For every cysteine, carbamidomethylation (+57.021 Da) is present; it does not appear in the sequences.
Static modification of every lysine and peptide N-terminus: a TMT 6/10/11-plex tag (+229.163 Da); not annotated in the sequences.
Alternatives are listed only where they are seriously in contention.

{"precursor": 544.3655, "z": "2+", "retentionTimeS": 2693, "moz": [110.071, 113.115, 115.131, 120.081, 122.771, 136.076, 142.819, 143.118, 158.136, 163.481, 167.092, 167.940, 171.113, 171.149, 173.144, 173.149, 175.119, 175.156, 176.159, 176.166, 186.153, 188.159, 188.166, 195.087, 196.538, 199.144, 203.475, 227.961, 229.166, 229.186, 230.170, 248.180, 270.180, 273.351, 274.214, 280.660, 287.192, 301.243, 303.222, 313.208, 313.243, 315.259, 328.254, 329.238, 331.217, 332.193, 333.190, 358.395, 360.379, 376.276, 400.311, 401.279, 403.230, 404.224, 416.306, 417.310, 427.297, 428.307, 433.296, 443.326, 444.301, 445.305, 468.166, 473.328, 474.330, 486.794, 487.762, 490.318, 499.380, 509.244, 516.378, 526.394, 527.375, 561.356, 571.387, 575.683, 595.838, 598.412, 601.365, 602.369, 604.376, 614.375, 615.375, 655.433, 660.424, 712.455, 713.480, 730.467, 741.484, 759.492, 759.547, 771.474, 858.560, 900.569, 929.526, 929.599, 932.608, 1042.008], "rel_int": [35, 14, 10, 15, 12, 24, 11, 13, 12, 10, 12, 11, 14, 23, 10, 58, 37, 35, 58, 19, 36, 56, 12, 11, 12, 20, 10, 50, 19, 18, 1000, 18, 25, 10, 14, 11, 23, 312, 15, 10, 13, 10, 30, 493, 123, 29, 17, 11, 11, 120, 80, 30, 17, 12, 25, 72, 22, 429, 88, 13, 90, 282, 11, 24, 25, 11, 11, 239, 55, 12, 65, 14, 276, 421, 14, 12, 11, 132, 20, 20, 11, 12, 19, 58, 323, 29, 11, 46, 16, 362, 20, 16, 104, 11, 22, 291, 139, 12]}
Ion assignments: y1 +K (376.276) | y2 +G (433.296) | y3 +G (490.318) | y4 +A (561.356) | y5 +V (660.424) | y6 +V (759.492) | b1 +V (329.238) | b2 +V (428.307) | b3 +V (527.375) | b4 +A (598.412) | b5 +G (655.433) | b6 +G (712.455) | a1 (301.243) | a2 (400.311) | a3 (499.380) | int VA-CO (143.118) | int VA (171.113) | int VV-CO (171.149) | int VV (199.144) | int VVA (270.180) | intact tag (230.170)
Best match: VVVAGGK - very strong, 99%
Bond coverage: 6 of 6
From protein: T-complex protein 1 subunit theta (CCT8, Q7K3J0)
Residues: 290-296
Protein's organism: Drosophila melanogaster
Residues whose order the peaks leave open: none

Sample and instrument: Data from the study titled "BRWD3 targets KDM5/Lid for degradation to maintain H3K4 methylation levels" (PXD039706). Origin (species): Drosophila melanogaster. Conditions of this sample: material: embryos; time: 18-24 h after egg laying; extract: anti-HA immunoprecipitation; mixed conditions: BRWD3-HA IP and Oregon-R control IP, 3 replicates each. Cleaved with trypsin. MS2 spectra: HCD, acquired on Orbitrap Fusion.